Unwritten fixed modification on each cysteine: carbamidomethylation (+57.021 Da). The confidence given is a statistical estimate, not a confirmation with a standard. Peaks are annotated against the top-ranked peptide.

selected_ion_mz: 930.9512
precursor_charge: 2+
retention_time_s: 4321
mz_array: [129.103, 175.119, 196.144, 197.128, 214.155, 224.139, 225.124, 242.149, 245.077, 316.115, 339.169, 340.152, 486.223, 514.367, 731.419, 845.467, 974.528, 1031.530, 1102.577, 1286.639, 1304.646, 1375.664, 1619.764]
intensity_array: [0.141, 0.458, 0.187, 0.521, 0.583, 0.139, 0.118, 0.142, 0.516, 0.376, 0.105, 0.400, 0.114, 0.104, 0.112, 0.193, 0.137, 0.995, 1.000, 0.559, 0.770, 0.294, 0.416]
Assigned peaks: y1 175.119 | y4 514.367 | y6 731.419 | y7 845.467 | y8 974.528 | y9 1031.530 | y10 1102.577 | y11 1304.646 | y12 1375.664 | y14 1619.764 | b2 242.149 | b4 486.223 | y11-H2O 1286.639 | b2-H2O 224.139 | b2-NH3 225.124 | b3-H2O 339.169 | b3-NH3 340.152 | a2 214.155 | internal-DE 245.077 | internal-DEA 316.115
Matches:
#1 QLDEAW(ox)AGENCGLLLR - 90%
Formula: C79H125N23O27S; Calculated mass: 1859.8836 Da; Cleavages seen: 10 of 15; Neutral mass: 1859.888 Da

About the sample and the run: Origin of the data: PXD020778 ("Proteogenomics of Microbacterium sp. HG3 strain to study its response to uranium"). Biological source: Microbacterium sp. The peptides come from proteins digested with trypsin. The instrument in this experiment was Q Exactive HF.